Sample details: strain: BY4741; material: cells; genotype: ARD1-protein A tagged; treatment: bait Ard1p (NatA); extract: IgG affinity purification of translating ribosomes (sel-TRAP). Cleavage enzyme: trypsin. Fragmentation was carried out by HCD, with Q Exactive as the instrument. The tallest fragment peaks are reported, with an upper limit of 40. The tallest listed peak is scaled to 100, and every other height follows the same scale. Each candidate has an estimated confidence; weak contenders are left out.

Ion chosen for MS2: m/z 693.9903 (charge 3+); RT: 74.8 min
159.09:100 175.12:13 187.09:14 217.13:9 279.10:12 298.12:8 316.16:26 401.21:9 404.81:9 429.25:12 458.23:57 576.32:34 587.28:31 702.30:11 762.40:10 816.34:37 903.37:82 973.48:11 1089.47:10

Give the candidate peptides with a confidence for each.
1. FPAFIWQTWSNDEGPER 0.99

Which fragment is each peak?
175.12 is y1, 401.21 is y3, 458.23 is y4, 587.28 is y5, 702.30 is y6, 816.34 is y7, 903.37 is y8, 1089.47 is y9, 316.16 is b3, 576.32 is b5, 762.40 is b6, 973.48 is b8-H2O, 217.13 is a2, 429.25 is PAFI internal, 159.09 is imm(W)

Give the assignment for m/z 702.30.
The peak at m/z 702.30 is assigned to y6, which represents the last 6 residues (DEGPER), charge 1+.

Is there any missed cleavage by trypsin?
No site was missed.

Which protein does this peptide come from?
Putative glycosyltransferase HOC1 (HOC1, P47124), residues 130 to 146.